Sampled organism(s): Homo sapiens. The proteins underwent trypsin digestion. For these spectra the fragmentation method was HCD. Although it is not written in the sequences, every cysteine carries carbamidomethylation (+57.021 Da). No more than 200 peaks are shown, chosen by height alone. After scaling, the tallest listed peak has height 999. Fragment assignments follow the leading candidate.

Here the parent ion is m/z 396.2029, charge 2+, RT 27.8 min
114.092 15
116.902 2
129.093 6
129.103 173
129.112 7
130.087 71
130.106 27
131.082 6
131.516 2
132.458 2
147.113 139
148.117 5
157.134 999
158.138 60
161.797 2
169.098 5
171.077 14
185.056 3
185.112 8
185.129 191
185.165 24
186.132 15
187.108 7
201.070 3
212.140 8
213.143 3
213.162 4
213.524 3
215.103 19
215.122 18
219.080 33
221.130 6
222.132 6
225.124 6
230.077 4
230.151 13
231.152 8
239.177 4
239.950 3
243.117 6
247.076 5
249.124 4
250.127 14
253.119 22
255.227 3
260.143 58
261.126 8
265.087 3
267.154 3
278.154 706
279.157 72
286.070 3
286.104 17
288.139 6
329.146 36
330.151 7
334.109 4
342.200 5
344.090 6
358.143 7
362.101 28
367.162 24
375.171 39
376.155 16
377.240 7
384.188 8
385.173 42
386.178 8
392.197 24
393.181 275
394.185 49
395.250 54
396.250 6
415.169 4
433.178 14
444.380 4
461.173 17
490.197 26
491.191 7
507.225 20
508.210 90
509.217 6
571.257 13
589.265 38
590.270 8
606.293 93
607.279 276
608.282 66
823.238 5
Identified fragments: 147.113 is y1+; 278.154 is y2+; 393.181 is y3+; 508.210 is y4+; 607.279 is y5+; 185.129 is b2+; 129.103 is y1-H2O+; 130.087 is y1-NH3+; 260.143 is y2-H2O+; 261.126 is y2-NH3+; 375.171 is y3-H2O+; 376.155 is y3-NH3+; 490.197 is y4-H2O+; 589.265 is y5-H2O+; 157.134 is a2+; 185.165 is internal IV-CO; 187.108 is internal VD-CO; 213.162 is internal IV; 215.103 is internal VD; 219.080 is internal N(+0.98)M-CO; 247.076 is internal N(+0.98)M; 362.101 is internal DN(+0.98)M; 461.173 is internal VDN(+0.98)M; 130.106 is y1-H2O+ isotope; 148.117 is y1+ isotope; 158.138 is a2+ isotope; 186.132 is b2+ isotope; 279.157 is y2+ isotope; 394.185 is y3+ isotope; 509.217 is y4+ isotope; 590.270 is y5-H2O+ isotope; 608.282 is y5+ isotope
Top hit: AIVDN(+0.98)MK (99%)
Modifications: deamidation on N5
Theoretical neutral mass: 790.3895 Da
Species: Homo sapiens
Residues the ladder does not order: A1-I2